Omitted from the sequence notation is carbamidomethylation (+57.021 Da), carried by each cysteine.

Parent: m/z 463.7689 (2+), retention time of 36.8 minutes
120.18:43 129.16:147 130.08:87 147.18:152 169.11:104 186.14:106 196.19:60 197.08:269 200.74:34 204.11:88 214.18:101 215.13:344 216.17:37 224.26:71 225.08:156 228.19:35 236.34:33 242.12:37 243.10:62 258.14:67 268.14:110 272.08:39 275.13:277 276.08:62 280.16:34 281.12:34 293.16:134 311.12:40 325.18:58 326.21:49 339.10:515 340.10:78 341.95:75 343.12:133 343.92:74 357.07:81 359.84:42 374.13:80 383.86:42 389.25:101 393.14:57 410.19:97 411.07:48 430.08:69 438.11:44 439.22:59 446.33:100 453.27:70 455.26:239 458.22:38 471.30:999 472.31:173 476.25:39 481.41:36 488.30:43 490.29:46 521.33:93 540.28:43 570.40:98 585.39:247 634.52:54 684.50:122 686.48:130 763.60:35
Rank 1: ELNVPVAGK
Match probability: 99%
Other candidates: none close
Mods: none
Molecular formula: C41H71N11O13
Calculated mass: 925.5233 Da
Precursor mass error: -0.0 ppm
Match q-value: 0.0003
Protein's organism: Methylorubrum extorquens
Precursor neutral mass: 925.523 Da
Residues the ladder does not order: E1-L2
Assignments:
120.18 43 unassigned
129.16 147 y1-H2O
130.08 87 unassigned
147.18 152 y1
169.11 104 unassigned
186.14 106 y2-H2O
196.19 60 unassigned
197.08 269 unassigned
200.74 34 unassigned
204.11 88 y2
214.18 101 unassigned
215.13 344 a2
216.17 37 unassigned
224.26 71 unassigned
225.08 156 b2-H2O
228.19 35 unassigned
236.34 33 unassigned
242.12 37 unassigned
243.10 62 b2
258.14 67 y3-NH3
268.14 110 unassigned
272.08 39 unassigned
275.13 277 y3
276.08 62 unassigned
280.16 34 unassigned
281.12 34 unassigned
293.16 134 unassigned
311.12 40 unassigned
325.18 58 unassigned
326.21 49 unassigned
339.10 515 b3-H2O
340.10 78 unassigned
341.95 75 unassigned
343.12 133 unassigned
343.92 74 unassigned
357.07 81 b3
359.84 42 unassigned
374.13 80 y4
383.86 42 unassigned
389.25 101 unassigned
393.14 57 unassigned
410.19 97 unassigned
411.07 48 unassigned
430.08 69 unassigned
438.11 44 unassigned
439.22 59 b4-NH3
446.33 100 unassigned
453.27 70 y5-H2O
455.26 239 unassigned
458.22 38 unassigned
471.30 999 y5
472.31 173 y5 isotope
476.25 39 unassigned
481.41 36 unassigned
488.30 43 unassigned
490.29 46 unassigned
521.33 93 unassigned
540.28 43 unassigned
570.40 98 y6
585.39 247 unassigned
634.52 54 unassigned
684.50 122 y7
686.48 130 unassigned
763.60 35 unassigned

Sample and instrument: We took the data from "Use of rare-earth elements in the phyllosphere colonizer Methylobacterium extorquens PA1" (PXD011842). The sample derives from Methylorubrum extorquens PA1. The sample: strain: PA1; material: bacterial cells. Proteins were subjected to digestion with trypsin. The measurements used Orbitrap Fusion as the mass spectrometer and HCD for fragmentation. Fragment tolerance: 0.5 m/z.